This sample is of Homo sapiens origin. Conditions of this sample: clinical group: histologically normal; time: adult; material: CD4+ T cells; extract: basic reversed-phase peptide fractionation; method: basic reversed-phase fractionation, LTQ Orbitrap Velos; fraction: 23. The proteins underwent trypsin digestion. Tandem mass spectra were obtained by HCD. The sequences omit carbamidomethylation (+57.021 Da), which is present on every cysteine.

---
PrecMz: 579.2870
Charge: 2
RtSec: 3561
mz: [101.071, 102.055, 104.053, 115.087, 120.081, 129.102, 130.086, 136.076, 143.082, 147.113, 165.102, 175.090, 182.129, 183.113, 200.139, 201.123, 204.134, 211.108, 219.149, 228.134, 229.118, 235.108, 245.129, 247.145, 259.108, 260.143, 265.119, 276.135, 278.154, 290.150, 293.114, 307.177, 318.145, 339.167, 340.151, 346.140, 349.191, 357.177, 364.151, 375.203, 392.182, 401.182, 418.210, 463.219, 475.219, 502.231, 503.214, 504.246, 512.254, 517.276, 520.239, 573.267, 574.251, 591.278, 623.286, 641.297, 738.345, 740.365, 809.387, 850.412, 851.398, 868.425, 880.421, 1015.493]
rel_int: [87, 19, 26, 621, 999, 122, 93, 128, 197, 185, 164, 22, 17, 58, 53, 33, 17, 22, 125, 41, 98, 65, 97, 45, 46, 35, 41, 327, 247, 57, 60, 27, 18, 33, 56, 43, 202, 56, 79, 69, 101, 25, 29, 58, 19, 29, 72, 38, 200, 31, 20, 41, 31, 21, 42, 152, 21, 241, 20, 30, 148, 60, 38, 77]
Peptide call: [+43.0058]-VFQVEYAMK
Reliability: confident
PTMs: carbamylation on the N-terminus
Formula: C53H80N12O15S
Mass error: +0.7 ppm
Bond coverage: 8 of 8
Protein: Proteasome subunit alpha type-3 (PSMA3, P25788)
Protein positions: 21-29
Protein's organism: Homo sapiens
Order taken from the database: none
Matched peaks: 120.081 imm. F, 115.087 a1, 276.135 FQ internal, 278.154 y2, 740.365 y6, 349.191 y3, 512.254 y4, 143.082 b1, 147.113 y1, 641.297 y5, 851.398 y7-17, 136.076 imm. Y, 129.102 y1-18, 392.182 VEY internal, 229.118 VE internal, 130.086 y1-17, 101.071 imm. Q, 364.151 EYA internal, 1015.493 y8, 375.203 FQV internal, 235.108 YA internal, 868.425 y7, 293.114 EY internal, 463.219 VEYA internal, 290.150 b2, 357.177 QVE internal, 200.139 QV-28 internal, 346.140 EYA-18 internal, 623.286 y5-18, 265.119 EY-28 internal, 228.134 QV internal, 880.421 b7, 504.246 FQVE internal, 260.143 y2-18, 201.123 VE-28 internal, 339.167 QVE-18 internal, 517.276 b4, 850.412 y7-18, 418.210 b3, 104.053 imm. M, 401.182 b3-17, 211.108 VE-18 internal, 809.387 b6, 520.239 QVEY internal, 102.055 imm. E